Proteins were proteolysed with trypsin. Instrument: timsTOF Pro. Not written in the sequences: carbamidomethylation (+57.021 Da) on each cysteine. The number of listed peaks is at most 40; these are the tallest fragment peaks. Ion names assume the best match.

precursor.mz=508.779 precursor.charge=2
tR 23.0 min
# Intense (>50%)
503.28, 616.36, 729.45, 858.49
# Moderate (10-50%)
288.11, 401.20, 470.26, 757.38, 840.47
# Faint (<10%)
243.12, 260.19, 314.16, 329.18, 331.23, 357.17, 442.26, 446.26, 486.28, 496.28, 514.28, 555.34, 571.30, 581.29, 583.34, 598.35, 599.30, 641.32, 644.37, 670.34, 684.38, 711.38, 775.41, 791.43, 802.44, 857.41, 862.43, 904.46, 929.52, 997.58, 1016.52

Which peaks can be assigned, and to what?
288.11 b3; 331.23 y3; 357.17 internal-IGDA; 401.20 b4; 446.26 y4; 496.28 b5-18; 503.28 y5; 514.28 b5; 571.30 b6; 598.35 y6-18; 616.36 y6; 729.45 y7; 757.38 b8; 840.47 y8-18; 858.49 y8; 929.52 y9

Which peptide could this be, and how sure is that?
SAELIGDAIK
Certainty: 0.99

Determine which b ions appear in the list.
b3, b4, b5, b6 and b8.